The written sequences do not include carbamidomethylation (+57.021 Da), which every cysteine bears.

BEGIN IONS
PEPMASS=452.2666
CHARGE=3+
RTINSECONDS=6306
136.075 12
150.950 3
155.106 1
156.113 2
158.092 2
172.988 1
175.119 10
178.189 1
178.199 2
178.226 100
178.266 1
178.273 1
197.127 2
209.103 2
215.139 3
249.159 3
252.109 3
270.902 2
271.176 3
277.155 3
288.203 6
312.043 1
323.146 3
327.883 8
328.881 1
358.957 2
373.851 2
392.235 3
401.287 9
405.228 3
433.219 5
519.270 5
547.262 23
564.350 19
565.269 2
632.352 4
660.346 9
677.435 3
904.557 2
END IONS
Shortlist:
- ELAHNLLYLLR - very strong, 99%
Modified residues: none | Elemental formula: C63H103N17O16 | Calculated monoisotopic mass: 1353.7769 Da | Error: +0.8 ppm | Intensity explained: 46% | Bonds covered: 7 of 10 | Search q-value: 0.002
What each peak is:
ion	m/z
b5-18	547.262
y4	564.350
imm(Y)	136.075
y1	175.119
y3	401.287
b6-18	660.346
y2	288.203
b4-18	433.219
y2-17	271.176
LY-28 internal	249.159
LY internal	277.155
y5	677.435
HN internal	252.109
AHN internal	323.146
a2	215.139
y7	904.557
AH internal	209.103
y1-17	158.092
b5	565.269

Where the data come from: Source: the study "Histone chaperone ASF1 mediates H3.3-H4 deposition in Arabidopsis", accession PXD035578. The origin of the sample is Arabidopsis thaliana. The sample: strain: Col-0; method: IP-MS, 140 min gradient, Orbitrap. For digestion, trypsin was used. Fragmentation technique: HCD.